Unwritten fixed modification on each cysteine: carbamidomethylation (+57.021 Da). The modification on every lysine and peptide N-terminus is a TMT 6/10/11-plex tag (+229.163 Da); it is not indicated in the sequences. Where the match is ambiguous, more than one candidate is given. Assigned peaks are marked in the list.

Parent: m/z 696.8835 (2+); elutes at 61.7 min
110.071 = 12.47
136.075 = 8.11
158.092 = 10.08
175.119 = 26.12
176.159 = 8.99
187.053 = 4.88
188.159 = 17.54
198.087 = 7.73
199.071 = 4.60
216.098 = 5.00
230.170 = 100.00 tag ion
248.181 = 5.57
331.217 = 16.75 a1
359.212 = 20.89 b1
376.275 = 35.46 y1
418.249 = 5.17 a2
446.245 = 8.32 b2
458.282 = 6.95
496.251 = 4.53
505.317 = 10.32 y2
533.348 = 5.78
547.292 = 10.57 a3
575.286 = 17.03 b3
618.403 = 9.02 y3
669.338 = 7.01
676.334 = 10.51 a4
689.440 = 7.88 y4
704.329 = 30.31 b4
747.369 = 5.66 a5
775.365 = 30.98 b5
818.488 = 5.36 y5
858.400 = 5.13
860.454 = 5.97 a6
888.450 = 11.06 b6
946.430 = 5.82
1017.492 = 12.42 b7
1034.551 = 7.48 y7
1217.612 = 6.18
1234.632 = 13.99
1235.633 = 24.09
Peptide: ESEEALQ[Deamidated]K (secure)
Molecular formula: C54[13C]8H103N11[15N]2O22; Matched intensity: 65%; Bond coverage: 7 of 7; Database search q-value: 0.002; Source protein: Ribosome-binding protein 1 (RRBP1, Q9P2E9); Residues: 875-882; Taxon: Homo sapiens; Observed mass: 1391.752 Da; Order taken from the database: none

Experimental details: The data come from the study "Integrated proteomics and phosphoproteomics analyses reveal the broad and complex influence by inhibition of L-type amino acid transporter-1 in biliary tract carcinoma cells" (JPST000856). The sample analysed here came from Homo sapiens. Sample details: strain: KKU-100; material: biliary tract cancer cells; extract: whole proteome. The digest was prepared with trypsin. Instrument for these spectra: Q Exactive.